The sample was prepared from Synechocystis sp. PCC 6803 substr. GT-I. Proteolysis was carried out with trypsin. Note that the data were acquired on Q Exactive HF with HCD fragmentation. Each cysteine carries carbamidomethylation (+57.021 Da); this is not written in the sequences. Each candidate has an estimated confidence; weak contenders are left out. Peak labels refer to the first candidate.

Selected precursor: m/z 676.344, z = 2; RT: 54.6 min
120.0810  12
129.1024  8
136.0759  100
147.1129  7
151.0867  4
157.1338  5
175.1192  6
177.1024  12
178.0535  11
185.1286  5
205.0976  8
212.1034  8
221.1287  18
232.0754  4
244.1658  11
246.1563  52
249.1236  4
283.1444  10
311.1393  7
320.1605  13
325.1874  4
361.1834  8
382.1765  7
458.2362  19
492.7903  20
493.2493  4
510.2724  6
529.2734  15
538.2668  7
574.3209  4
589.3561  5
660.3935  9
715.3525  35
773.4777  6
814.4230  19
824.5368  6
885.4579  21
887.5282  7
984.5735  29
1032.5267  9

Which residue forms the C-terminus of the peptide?
Residue: arginine (R).

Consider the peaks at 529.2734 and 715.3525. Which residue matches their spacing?
The gap equals 186.0791 and corresponds to tryptophan (W), which has a residue mass of 186.0793.

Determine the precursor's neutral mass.
It comes to 1350.673 Da, via (m/z − 1.00728) × 2.

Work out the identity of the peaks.
* 120.0810 = Imm-F
* 129.1024 = a2
* 136.0759 = Imm-Y
* 175.1192 = y1
* 246.1563 = y2
* 283.1444 = int. YF-CO
* 311.1393 = int. YF
* 320.1605 = b3
* 361.1834 = y3
* 382.1765 = int. YFA
* 458.2362 = y4
* 510.2724 = a5
* 529.2734 = y5
* 538.2668 = b5
* 715.3525 = y6
* 814.4230 = y7
* 885.4579 = y8
* 1032.5267 = y9

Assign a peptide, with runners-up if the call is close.
GVYFAVWAPN(deam)AR (99%)

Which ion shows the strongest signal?
The ion Imm-Y accounts for m/z 136.0759: the immonium ion of tyrosine.

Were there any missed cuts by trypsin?
The peptide contains none.

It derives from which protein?
1,4-alpha-glucan branching enzyme GlgB (glgB, P52981), residues 141 to 152.

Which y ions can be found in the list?
y1, y2, y3, y4, y5, y6, y7, y8 and y9.